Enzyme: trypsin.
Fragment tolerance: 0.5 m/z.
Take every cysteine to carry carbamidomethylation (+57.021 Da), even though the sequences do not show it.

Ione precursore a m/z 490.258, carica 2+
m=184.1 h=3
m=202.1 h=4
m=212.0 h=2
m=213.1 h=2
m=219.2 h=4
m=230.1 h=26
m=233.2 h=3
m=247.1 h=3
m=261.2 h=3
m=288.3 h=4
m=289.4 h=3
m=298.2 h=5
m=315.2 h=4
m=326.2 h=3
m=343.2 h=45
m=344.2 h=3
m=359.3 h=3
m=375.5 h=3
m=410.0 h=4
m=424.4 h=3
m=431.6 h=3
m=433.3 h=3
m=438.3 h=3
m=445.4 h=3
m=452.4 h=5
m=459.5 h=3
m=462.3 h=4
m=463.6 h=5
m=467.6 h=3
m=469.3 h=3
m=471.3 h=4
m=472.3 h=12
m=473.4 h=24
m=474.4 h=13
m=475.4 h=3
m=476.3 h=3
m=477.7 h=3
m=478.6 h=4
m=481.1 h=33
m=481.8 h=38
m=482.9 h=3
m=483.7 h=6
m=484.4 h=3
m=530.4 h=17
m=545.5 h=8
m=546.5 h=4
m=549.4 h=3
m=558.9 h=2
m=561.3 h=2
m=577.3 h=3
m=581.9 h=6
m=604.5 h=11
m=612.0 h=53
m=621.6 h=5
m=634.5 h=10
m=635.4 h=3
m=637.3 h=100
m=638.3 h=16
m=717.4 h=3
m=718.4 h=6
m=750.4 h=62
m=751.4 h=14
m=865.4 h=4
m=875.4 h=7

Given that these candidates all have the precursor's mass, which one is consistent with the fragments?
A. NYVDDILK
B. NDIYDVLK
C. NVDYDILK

It's B: NDIYDVLK. Compare the matched b and y ions: 2 for A, 10 for B and 3 for C.

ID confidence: very strong, 99%
Assigned peaks: [(637.3, "y5"), (750.4, "y6"), (343.2, "b3"), (481.1, "precursor-H2O++"), (230.1, "b2"), (638.3, "y5 13C"), (751.4, "y6 13C"), (865.4, "y7"), (202.1, "a2"), (315.2, "a3"), (326.2, "b3-NH3"), (359.3, "y3"), (212.0, "b2-H2O")]